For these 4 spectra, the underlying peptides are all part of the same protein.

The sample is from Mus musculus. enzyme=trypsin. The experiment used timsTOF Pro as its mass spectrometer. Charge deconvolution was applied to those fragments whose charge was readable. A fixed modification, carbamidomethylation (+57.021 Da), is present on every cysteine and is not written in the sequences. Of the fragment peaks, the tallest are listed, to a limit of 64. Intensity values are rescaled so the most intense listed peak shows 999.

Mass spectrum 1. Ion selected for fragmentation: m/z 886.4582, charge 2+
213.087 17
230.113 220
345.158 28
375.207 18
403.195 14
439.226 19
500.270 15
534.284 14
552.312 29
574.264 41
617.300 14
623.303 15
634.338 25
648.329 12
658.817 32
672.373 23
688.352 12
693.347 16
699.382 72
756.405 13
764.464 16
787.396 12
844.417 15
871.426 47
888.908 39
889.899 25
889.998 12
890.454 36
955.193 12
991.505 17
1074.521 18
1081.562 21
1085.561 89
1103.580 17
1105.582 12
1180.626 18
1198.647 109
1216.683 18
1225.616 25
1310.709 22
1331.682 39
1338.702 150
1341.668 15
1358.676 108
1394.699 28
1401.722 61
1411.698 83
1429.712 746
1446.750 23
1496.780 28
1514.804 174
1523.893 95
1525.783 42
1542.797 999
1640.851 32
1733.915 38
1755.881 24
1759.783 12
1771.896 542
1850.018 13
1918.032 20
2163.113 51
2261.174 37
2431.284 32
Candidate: SLHTLFGDK(+86.04)LCAIPN
Certainty: 90%
Alternatives: none close
Peak labels: 213.087 y2-NH3 | 230.113 y2 | 345.158 internal-LCA | 439.226 b4 | 500.270 internal-GDK(+86.04)L | 534.284 b9-H2O++ | 552.312 b5 | 574.264 y5 | 699.382 b6 | 756.405 b7 | 871.426 b8 | 1085.561 b9 | 1180.626 b10-H2O | 1198.647 b10 | 1358.676 b11 | 1401.722 a12 | 1411.698 b12-H2O | 1429.712 b12 | 1514.804 a13 | 1525.783 b13-NH3 | 1542.797 b13 | 1771.896 precursor

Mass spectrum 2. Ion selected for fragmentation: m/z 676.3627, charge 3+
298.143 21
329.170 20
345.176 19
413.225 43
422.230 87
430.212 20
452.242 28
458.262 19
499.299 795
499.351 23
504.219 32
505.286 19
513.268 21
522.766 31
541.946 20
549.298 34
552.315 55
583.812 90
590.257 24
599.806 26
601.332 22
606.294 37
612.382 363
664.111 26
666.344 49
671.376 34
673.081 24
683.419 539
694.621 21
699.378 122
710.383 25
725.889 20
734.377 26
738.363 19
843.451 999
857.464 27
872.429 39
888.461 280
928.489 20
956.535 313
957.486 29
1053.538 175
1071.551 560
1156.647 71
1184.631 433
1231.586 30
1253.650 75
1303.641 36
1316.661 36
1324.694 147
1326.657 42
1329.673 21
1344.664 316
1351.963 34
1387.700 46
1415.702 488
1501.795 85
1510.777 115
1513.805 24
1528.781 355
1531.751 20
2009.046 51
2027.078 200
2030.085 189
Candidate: SLHTLFGDK(+72.02)LCAIPNLR
Certainty: 90%
Alternatives: none close
Peak labels: 422.230 y7++ | 499.299 y4 | 552.315 b5 | 583.812 b10-H2O++ | 612.382 y5 | 683.419 y6 | 699.378 b6 | 843.451 y7 | 956.535 y8 | 1053.538 b9-H2O | 1071.551 b9 | 1156.647 y9 | 1184.631 b10 | 1316.661 a11 | 1326.657 b11-H2O | 1344.664 b11 | 1387.700 a12 | 1415.702 b12 | 1510.777 b13-H2O | 1528.781 b13 | 2027.078 precursor

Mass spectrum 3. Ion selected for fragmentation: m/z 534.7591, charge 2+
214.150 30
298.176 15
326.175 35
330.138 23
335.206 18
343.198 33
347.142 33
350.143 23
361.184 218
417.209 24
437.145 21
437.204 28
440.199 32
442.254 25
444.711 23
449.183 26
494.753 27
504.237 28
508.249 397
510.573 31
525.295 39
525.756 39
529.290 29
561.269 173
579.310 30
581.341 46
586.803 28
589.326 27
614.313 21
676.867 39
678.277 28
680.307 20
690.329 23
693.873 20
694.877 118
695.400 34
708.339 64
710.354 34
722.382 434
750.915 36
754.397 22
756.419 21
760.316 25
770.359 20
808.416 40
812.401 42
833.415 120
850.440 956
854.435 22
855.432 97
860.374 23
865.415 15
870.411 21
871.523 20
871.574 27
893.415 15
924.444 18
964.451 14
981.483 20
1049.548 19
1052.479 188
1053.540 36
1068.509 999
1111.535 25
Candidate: SMQK(+86.04)FGER
Certainty: 90%
Alternatives: none close
Peak labels: 343.198 internal-QK(+86.04) | 347.142 b3 | 361.184 y3 | 417.209 y6-NH3++ | 508.249 y4 | 525.756 precursor-H2O++ | 561.269 b4 | 690.329 b5-H2O | 708.339 b5 | 722.382 y5 | 833.415 y6-NH3 | 850.440 y6 | 964.451 y7-NH3 | 981.483 y7 | 1068.509 precursor

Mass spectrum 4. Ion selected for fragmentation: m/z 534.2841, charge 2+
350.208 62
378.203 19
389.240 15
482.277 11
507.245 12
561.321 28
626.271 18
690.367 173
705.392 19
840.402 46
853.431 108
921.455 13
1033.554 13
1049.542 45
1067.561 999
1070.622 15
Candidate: K(+86.04)YEATLEK
Certainty: 90%
Alternatives: none close
Peak labels: 350.208 a2 | 378.203 b2 | 389.240 y3 | 507.245 b3 | 561.321 y5 | 690.367 y6 | 853.431 y7 | 921.455 b7 | 1067.561 precursor

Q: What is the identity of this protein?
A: Albumin (Alb, P07724).

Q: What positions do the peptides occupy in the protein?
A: SLHTLFGDKLCAIPN (89-103), SLHTLFGDKLCAIPNLR (89-105), SMQKFGER (226-233), KYEATLEK (376-383).

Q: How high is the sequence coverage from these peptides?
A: Sequence coverage: 33/608 residues, 5%.